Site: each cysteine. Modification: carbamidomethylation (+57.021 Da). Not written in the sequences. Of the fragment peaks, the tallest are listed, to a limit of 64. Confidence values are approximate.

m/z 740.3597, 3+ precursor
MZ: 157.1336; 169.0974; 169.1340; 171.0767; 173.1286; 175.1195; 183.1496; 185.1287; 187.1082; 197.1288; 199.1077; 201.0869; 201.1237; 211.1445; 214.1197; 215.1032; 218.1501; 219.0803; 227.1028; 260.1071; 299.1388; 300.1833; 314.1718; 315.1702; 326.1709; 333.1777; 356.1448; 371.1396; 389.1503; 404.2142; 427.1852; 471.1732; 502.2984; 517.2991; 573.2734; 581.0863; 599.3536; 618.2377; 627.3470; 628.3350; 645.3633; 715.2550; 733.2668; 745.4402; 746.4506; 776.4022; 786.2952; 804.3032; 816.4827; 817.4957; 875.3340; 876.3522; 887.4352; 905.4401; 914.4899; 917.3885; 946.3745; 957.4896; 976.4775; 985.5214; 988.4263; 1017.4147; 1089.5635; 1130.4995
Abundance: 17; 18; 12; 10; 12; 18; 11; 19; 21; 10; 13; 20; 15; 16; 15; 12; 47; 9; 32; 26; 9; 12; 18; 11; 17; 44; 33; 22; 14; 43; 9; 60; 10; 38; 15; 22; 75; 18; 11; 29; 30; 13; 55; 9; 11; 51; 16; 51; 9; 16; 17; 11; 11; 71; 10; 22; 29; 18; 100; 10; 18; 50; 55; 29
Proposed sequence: AAAPEEDFDAILAEMQLADAK
Assignment confidence: 99%
Modifications: none
Calculated mass: 2218.0464 Da
Matched intensity: 67%
Interpreted peaks: [(157.1336, "int. AI-CO"), (169.0974, "int. AP"), (185.1287, "int. AI"), (199.1077, "int. PE-CO"), (201.0869, "int. AE"), (201.1237, "y2-NH3"), (214.1197, "b3"), (218.1501, "y2"), (227.1028, "int. PE"), (260.1071, "int. MQ"), (314.1718, "int. LAE"), (315.1702, "y3-H2O"), (333.1777, "y3"), (356.1448, "int. PEE"), (371.1396, "int. EMQ-H2O"), (389.1503, "int. EMQ"), (404.2142, "y4"), (427.1852, "int. APEE"), (471.1732, "int. PEED"), (517.2991, "y5"), (618.2377, "int. PEEDF"), (627.3470, "y6-H2O"), (628.3350, "y6-NH3"), (645.3633, "y6"), (733.2668, "int. PEEDFD"), (776.4022, "y7"), (887.4352, "y8-H2O"), (905.4401, "y8"), (946.3745, "b9"), (976.4775, "y9"), (1017.4147, "b10"), (1089.5635, "y10"), (1130.4995, "b11")]

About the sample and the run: Protease: trypsin. These are HCD spectra.